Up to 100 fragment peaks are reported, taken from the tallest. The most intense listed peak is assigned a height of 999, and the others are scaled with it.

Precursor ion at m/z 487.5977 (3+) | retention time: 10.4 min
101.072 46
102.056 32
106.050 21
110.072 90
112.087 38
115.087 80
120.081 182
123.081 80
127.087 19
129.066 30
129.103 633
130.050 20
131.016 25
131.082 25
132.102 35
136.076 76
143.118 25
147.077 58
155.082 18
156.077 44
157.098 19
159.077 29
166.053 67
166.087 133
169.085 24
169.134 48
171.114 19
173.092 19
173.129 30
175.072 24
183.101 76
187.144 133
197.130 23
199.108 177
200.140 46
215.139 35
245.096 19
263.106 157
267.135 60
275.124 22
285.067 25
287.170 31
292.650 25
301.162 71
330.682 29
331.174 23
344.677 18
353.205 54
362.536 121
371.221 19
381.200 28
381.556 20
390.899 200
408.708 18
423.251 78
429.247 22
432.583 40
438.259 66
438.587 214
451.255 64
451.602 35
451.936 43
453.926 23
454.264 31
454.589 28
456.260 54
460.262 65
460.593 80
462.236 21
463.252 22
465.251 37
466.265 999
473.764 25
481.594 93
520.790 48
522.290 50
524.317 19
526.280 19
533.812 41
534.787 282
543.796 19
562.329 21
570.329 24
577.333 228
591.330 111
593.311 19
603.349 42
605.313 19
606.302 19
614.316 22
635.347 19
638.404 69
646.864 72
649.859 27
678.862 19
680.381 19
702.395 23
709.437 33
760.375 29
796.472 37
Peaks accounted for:
166.053,y1 +M[Oxidation]
263.106,y2 +P
702.395,y6
175.072,b2 +SS
331.174,b3 +R
166.087,b3 2+
301.162,b5 2+ +NR
344.677,b6 2+ +S
408.708,b8 2+ +AG
465.251,b9 2+ +I
102.056,y1-CH4SO
199.108,y2-CH4SO
245.096,y2-H2O
638.404,y6-CH4SO
709.437,y7-CH4SO
796.472,y8-CH4SO
635.347,y11-NH3 2+
678.862,y12-NH3 2+
292.650,b5-NH3 2+
534.787,b10-NH3 2+
591.330,b11-NH3 2+
147.077,a2
466.265,precursor-CH4SO 3+
481.594,precursor-H2O 3+
112.087,Imm-R-NH3
Candidate: SSRNRSAGIRIPM[Oxidation]
Confidence: 99%
PTMs: oxidation on M13
Monoisotopic mass: 1459.7678 Da
Intensity explained: 38%
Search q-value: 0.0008
Protein: Glutamine synthetase (glnA, A0A0K2G9R8)
Protein's organism: Nitrospira moscoviensis
Specificity: one end was not made by the enzyme
Order not shown by the fragments: N4-R5, R10-I11

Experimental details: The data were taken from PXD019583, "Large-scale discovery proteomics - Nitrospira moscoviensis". The sample was sourced from Nitrospira moscoviensis. Cleavage enzyme: chymotrypsin. Measurements were performed with Q Exactive as the instrument.